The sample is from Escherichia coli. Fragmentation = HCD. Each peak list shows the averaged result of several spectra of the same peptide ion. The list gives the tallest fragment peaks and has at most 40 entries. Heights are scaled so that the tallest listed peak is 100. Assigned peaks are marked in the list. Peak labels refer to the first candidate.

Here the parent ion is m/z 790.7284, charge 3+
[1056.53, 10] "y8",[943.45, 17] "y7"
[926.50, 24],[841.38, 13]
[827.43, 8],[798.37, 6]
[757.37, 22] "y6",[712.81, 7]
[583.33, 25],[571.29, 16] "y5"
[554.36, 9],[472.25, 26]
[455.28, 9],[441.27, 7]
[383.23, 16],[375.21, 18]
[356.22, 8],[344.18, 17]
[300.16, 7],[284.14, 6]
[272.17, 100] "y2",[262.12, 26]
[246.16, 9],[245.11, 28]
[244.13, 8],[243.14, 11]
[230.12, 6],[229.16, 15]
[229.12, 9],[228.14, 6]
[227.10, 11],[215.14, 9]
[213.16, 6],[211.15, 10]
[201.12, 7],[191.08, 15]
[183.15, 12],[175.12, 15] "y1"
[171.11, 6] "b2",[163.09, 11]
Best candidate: GIFPWFSPGDPILWWSPDPR
How sure: 90%
Other possibilities: none in contention
Mods: none | Theoretical neutral mass: 2369.1633 Da | Intensity explained: 31% | Cleavages seen: 7 of 19 | Organism: Escherichia coli | Residues the ladder does not order: G1-I2, F3-I12, S16-D18